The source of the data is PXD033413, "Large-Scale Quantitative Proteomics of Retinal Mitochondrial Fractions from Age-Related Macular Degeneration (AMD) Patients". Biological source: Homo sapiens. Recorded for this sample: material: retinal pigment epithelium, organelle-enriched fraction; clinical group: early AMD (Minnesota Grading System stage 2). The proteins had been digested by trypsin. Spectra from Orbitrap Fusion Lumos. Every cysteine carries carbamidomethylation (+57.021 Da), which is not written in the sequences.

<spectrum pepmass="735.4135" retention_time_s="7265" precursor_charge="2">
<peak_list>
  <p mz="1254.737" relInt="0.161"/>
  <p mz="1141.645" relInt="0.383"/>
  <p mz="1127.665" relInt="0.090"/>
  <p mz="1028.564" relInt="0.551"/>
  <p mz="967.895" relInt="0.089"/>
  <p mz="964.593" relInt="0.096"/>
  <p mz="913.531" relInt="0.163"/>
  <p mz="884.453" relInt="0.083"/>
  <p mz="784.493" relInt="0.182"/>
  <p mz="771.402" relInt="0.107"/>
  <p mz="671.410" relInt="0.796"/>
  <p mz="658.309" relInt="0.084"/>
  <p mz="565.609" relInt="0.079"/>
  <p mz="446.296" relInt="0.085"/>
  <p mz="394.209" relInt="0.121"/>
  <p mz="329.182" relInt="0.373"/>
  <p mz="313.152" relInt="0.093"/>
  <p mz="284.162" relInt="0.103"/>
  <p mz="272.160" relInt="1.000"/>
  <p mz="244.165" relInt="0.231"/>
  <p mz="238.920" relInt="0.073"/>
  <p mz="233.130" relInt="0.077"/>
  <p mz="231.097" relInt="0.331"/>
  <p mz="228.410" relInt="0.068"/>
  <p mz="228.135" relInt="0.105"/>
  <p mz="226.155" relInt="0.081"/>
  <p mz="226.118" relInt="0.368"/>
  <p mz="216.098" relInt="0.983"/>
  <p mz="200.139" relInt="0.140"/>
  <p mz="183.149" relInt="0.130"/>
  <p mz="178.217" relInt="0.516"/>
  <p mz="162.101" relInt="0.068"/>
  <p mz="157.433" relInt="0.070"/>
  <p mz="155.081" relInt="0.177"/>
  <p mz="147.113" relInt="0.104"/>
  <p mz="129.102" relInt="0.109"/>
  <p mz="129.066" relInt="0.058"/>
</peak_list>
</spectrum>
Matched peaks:
| m/z | ion |
|---|---|
| 147.113 | y1 +K |
| 446.296 | y4 +SVL |
| 671.410 | y6 +PQ |
| 784.493 | y7 +L |
| 913.531 | y8 +E |
| 1028.564 | y9 +D |
| 1141.645 | y10 +L |
| 1254.737 | y11 +L |
| 216.098 | b2 +TN |
| 329.182 | b3 +L |
| 129.102 | y1-H2O |
| 200.139 | int NL-CO |
| 226.118 | int PQ |
| 228.135 | int NL |
| 313.152 | int PQS |
First choice: TNLLDELPQSVLK
Match probability: 99%
PTMs: none
Elemental formula: C65H112N16O22
Monoisotopic mass: 1468.8137 Da
Explained intensity: 55%
Backbone bonds with an ion: 8 of 12
Source protein: Serine/threonine-protein kinase VRK2 (VRK2, Q86Y07)